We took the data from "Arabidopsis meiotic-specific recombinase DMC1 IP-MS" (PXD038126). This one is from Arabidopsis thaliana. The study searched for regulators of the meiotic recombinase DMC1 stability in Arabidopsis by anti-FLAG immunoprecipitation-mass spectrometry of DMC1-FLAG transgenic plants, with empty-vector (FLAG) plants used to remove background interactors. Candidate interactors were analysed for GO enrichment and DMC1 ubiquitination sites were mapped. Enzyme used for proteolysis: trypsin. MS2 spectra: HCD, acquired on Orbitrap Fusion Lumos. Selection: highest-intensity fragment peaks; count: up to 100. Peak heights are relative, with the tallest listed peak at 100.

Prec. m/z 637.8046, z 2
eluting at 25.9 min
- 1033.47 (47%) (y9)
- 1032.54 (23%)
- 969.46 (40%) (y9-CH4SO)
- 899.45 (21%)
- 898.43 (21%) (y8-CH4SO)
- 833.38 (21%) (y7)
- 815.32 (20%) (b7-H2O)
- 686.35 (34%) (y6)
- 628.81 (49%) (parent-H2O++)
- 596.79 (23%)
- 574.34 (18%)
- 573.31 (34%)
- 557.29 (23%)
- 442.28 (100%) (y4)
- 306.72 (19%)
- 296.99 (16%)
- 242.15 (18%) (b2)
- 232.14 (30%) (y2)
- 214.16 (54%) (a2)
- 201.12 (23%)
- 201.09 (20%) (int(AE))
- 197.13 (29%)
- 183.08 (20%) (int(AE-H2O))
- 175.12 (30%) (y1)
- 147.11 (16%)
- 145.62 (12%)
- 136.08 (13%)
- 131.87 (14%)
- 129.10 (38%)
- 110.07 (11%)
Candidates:
* QLAEM(ox)EDPIGR (99%)
Mass error: -2.0 ppm
Matched intensity: 60%
Backbone bonds with an ion: 6 of 10
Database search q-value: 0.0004
Residues whose order the peaks leave open: Q1-L2, A3-E4, E6-D7, P8-I9